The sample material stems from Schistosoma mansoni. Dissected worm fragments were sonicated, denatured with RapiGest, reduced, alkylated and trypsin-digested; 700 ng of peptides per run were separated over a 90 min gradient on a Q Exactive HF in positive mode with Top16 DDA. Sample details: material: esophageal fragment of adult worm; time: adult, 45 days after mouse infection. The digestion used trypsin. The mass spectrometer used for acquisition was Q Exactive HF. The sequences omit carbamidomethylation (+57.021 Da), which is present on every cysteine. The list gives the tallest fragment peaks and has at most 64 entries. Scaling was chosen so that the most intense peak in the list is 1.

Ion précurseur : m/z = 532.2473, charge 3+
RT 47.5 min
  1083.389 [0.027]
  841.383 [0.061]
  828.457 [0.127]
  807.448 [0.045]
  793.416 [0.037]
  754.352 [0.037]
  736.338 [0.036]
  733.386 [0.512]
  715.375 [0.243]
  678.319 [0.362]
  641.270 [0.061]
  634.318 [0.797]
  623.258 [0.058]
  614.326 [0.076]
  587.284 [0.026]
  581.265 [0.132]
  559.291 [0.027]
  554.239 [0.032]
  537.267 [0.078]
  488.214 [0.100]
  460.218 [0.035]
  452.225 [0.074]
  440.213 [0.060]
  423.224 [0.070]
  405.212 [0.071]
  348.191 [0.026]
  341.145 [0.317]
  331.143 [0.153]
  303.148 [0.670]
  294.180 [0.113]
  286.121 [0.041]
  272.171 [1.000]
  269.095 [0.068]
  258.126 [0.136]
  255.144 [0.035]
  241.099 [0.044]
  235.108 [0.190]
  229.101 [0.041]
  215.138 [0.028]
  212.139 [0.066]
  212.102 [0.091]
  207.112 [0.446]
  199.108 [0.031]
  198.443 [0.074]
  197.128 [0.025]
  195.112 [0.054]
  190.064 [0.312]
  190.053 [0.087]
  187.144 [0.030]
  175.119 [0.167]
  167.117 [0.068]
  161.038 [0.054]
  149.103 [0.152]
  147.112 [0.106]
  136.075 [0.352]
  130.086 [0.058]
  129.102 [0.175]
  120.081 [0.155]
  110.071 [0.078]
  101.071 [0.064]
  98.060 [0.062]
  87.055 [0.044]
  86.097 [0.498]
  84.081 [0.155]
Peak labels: 86.097 (immonium L/I), 87.055 (immonium N), 110.071 (immonium H), 136.075 (immonium Y), 175.119 (y1), 190.053 (b1), 341.145 (internal PEN), 452.225 (y3), 554.239 (b4), 581.265 (y4), 623.258 (b5-H2O), 641.270 (b5), 678.319 (y5), 736.338 (b6-H2O), 754.352 (b6), 841.383 (y6)
Best candidate: [Acetyl]-M[Oxidation]LNHSLYPENYR [very high]
Modified residues: acetylation on the N-terminus and oxidation on M1
Molecular formula: C70H103N19O22S
Calculated mass: 1593.7246 Da
Explained intensity: 25%
Cleavages seen: 8 of 11
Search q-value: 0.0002
Protein: Nuclear transport factor 2 (Q15ES0)
Protein's organism: Schistosoma mansoni
Precursor neutral mass: 1593.720 Da
Probably co-isolated: SFLTQVDPR/2 at m/z 531.78, with 235.108 (b2), 272.171 (y2), 348.191 (b3), 614.326 (y5), 715.375 (y6), 828.457 (y7)